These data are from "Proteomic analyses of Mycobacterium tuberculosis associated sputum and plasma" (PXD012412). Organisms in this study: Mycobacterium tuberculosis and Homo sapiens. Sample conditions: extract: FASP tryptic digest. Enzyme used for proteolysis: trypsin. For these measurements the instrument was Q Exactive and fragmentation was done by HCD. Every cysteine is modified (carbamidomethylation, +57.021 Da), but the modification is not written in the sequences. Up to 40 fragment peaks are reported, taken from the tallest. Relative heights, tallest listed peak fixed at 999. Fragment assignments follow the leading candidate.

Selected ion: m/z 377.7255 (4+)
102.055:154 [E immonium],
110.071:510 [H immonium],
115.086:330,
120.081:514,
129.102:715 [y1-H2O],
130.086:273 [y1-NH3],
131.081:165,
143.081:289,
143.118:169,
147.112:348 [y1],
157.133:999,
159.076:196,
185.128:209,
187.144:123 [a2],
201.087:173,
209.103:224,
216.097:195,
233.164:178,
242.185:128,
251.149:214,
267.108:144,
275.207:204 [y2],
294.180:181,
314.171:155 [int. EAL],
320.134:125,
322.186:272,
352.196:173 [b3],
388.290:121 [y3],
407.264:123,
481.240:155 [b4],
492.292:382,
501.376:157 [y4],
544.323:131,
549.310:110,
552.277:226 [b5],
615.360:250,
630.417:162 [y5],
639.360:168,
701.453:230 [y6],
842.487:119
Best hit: TLHEALAAAELLKK [almost certain, 99%]
PTMs: none
Matched intensity: 38%
Protein: Transketolase (TKT, P29401)
Location: 511-524
Specificity: one end was not made by the enzyme
Order not shown by the fragments: T1-H3, L6-A8